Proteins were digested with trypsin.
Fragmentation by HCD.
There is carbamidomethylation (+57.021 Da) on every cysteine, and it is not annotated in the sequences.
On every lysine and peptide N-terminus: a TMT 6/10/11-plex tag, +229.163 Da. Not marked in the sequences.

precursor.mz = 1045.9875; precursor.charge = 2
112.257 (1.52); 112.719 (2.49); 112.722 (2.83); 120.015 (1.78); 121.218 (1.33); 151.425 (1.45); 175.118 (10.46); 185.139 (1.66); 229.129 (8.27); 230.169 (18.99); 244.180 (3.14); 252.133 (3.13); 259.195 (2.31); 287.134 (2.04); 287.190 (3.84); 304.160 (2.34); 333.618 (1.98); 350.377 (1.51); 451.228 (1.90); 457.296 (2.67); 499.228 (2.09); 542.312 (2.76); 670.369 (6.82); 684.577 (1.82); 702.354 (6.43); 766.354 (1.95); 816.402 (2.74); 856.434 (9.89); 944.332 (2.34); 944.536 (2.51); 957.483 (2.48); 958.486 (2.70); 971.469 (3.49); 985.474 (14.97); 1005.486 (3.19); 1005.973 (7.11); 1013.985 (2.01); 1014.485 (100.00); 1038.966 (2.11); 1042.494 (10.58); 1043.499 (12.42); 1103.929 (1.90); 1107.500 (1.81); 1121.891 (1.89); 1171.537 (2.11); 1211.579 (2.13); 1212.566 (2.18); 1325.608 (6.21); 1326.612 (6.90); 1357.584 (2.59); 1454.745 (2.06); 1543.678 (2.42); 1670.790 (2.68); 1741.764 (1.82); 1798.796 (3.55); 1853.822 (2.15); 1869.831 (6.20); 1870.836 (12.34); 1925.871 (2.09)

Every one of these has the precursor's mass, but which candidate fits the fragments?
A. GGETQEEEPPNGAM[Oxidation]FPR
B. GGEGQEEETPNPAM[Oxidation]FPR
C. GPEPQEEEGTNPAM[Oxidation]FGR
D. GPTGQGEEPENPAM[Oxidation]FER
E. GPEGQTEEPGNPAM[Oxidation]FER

D
Count the b and y ions that match: 3 for A, 3 for B, 2 for C, 11 for D and 7 for E.

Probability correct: 99%
What each peak is:
| m/z | ion |
|---|---|
| 175.118 | y1+ |
| 230.169 | whole tag |
| 259.195 | a1+ |
| 287.134 | y2-NH3+ |
| 287.190 | b1+ |
| 304.160 | y2+ |
| 451.228 | y3+ |
| 457.296 | a3+ |
| 542.312 | b4+ |
| 670.369 | b5+ |
| 702.354 | y6-CH4SO+ |
| 766.354 | y6+ |
| 816.402 | y7-CH4SO+ |
| 856.434 | b7+ |
| 957.483 | a8+ |
| 958.486 | a8+ iso1 |
| 985.474 | b8+ |
| 1013.985 | precursor-CH4SO++ |
| 1042.494 | y9-CH4SO+ |
| 1043.499 | y9-CH4SO+ iso1 |
| 1171.537 | y10-CH4SO+ |
| 1211.579 | b10+ |
| 1325.608 | b11+ |
| 1326.612 | b11+ iso1 |